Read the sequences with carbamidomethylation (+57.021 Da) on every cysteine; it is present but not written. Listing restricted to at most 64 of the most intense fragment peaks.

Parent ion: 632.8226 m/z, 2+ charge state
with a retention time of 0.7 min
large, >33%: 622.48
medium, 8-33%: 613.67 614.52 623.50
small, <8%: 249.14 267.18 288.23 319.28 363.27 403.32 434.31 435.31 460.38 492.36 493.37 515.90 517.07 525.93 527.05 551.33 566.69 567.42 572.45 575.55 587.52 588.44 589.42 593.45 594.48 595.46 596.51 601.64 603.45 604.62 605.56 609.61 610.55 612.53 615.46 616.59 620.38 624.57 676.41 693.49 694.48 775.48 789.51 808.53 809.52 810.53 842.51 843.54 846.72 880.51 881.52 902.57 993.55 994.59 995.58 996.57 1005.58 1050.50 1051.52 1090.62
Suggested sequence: YAQLLSEAQNK
Confidence: fair
Precursor neutral mass: 1263.631 Da
What each peak is:
789.51 y7

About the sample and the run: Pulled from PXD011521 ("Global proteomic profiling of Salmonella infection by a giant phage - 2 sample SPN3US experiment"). Digestion: trypsin. Instrument of acquisition: LTQ Orbitrap Velos. MS2 resolution: low (0.5 m/z tolerance).